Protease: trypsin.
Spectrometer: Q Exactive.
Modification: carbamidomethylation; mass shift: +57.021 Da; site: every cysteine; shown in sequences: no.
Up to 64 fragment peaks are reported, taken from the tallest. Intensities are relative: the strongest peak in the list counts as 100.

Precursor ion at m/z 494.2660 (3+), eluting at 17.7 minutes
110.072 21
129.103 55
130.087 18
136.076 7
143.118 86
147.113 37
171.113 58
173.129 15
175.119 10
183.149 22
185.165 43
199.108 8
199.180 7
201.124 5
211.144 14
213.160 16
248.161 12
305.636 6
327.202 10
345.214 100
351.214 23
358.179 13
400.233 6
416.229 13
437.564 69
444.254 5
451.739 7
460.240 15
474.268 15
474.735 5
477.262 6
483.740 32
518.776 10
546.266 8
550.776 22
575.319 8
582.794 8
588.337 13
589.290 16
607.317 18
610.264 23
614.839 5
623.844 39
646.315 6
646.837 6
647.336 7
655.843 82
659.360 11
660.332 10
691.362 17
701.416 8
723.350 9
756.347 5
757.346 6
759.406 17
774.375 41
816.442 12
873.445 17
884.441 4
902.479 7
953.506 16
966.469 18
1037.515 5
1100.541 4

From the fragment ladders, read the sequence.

The precursor appears at m/z 494.2660 with charge 3+; its neutral mass is 1479.776 Da.

y fragments, read from the C-terminus, starting with one water and one proton (19.018):
y1 147.113: +128.095 = K
y2 248.161: +101.048 = T
y3 345.214: +97.053 = P
y4 460.240: +115.026 = D
y5 588.337: +128.097 = K
y6 701.416: +113.079 = L/I
y7 816.442: +115.026 = D
y8 953.506: +137.064 = H
y9 1100.541: +147.035 = M(+15.99)
Taking the last y ion from MH+ leaves 380.24 = a gap (residues unknown)

Together the steps give {380.24}M(ox)HDLKDPTK, with each open stretch written as its mass. L is written for L/I.

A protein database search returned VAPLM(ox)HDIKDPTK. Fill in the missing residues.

VAPL accounts for the 380.24 gap (calc. 380.242).
Peptide mass: 1479.776 Da (calculated).

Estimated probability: 0.99
Fragment matches: imm H (110.07), y1-H2O (129.10), y1-NH3 (130.09), a2 (143.12), y1 (147.11), b2 (171.11), int. PL-CO (183.15), int. PT (199.11), int. PL (211.14), y2 (248.16), y3-H2O (327.20), y3 (345.21), y6++ (351.21), int. PLM(ox) (358.18), y11+++ (437.56), y4 (460.24), y8++ (477.26), y9-CH4SO++ (518.78), y9++ (550.78), y10-CH4SO++ (575.32), y5 (588.34), y10++ (607.32), int. PLM(ox)HD (610.26), y11-CH4SO++ (623.84), y11-H2O++ (646.84), b6-H2O (647.34), y11++ (655.84), y12-CH4SO++ (659.36), y12++ (691.36), y6 (701.42), int. PLM(ox)HDI (723.35), y7 (816.44), y8 (953.51), y9 (1100.54)